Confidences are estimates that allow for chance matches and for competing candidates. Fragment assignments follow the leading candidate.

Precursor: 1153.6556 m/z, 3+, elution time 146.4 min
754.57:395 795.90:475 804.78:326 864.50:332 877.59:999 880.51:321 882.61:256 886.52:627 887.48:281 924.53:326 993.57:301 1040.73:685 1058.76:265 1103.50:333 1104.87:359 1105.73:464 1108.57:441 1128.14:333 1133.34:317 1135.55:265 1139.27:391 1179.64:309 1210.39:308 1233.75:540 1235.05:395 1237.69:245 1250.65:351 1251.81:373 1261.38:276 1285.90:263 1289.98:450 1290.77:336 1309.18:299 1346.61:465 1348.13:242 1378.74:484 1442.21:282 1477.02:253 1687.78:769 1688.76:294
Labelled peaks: 880.51 = y4; 993.57 = y5; 1108.57 = y6; 1179.64 = y7; 1250.65 = y8; 1378.74 = y9; 1687.78 = y12; 754.57 = b10^2; 886.52 = b12^2; 1233.75 = b19^2; 1346.61 = b21^2; 1237.69 = y20-H2O^2; 1688.76 = y12+i
Likeliest peptide: [TMT6plex]-QK[TMT6plex]HDGTVGLLTYPVLQAADILC[Nethylmaleimide]YK[TMT6plex]
Chance of being right: 0.90
Other possibilities: none
Mods: a TMT 6/10/11-plex tag on the N-terminus, a TMT 6/10/11-plex tag on K2, N-ethylmaleimide on C22 and a TMT 6/10/11-plex tag on K24
Calculated monoisotopic mass: 3457.9252 Da
Intensity explained: 36%
Residues whose order the peaks leave open: Q1-L10, T11-Y12, P13-L15, C22-K24

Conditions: Taxonomy: Mus musculus. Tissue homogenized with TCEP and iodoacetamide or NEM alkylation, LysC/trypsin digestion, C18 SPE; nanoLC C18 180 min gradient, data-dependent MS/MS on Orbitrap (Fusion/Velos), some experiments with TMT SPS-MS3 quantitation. The sample was digested using trypsin. The instrument was LTQ Orbitrap Velos, and the fragmentation method was CID. The fragment scans are low resolution (about ±0.5 m/z).